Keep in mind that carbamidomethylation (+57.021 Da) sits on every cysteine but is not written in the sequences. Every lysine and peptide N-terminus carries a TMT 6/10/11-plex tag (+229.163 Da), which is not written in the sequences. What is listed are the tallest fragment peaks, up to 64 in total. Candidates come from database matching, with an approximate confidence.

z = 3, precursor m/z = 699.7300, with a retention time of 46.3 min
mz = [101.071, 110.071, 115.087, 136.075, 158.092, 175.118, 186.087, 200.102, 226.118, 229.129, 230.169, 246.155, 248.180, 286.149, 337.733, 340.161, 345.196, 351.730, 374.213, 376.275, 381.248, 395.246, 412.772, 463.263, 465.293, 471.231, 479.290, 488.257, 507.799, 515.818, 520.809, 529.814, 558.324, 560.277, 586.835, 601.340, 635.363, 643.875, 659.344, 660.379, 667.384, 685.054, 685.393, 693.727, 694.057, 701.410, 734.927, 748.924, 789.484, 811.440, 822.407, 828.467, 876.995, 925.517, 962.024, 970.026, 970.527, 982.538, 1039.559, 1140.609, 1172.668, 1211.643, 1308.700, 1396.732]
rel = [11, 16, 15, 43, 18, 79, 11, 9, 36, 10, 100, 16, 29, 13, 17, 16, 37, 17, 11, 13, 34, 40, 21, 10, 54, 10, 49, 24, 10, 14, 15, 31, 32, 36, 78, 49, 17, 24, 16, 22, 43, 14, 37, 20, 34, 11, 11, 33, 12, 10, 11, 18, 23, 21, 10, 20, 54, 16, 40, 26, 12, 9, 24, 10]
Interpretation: DKSPATGGPQVLNAQR
Match probability: 99%
Mods: only the fixed ones | Molecular formula: C84[13C]8H155N25[15N]2O28 | Mass error: -3.0 ppm | Matched intensity: 62% | Backbone bonds with an ion: 13 of 15 | From protein: Mitotic checkpoint serine/threonine-protein kinase BUB1 beta (Bub1b, Q9Z1S0) | Location: 533-548 | Species: Mus musculus | Precursor neutral mass: 2096.168 Da | Order taken from the database: Q10-V11, A14-Q15
Annotated peaks: 175.118 y1; 374.213 y3; 488.257 y4; 601.340 y5; 828.467 y7; 925.517 y8; 463.263 y8^2; 982.538 y9; 1039.559 y10; 1140.609 y11; 1211.643 y12; 1308.700 y13; 876.995 y15^2; 345.196 b1; 351.730 b2^2; 789.484 b3; 395.246 b3^2; 479.290 b5^2; 529.814 b6^2; 558.324 b7^2; 1172.668 b8; 586.835 b8^2; 635.363 b9^2; 748.924 b11^2; 158.092 y1-NH3; 286.149 y2-NH3; 471.231 y4-NH3; 811.440 y7-NH3; 520.809 b6-H2O^2; 693.727 parent-H2O^3; 694.057 parent-NH3^3; 186.087 int NA; 200.102 int AQ; 226.118 int PQ; 340.161 int GGPQ; 101.071 Imm-Q; 230.169 cleaved tag

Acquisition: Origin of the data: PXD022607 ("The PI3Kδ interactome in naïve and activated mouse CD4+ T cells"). Sample: Mus musculus. Experimental condition: material: CD4+ T cell blasts; extract: streptavidin affinity purification; mixed: p110δ-AviTag vs control pull-down, unstimulated vs TCR-stimulated. Protease used: trypsin. Instrument: Q Exactive Plus, HCD.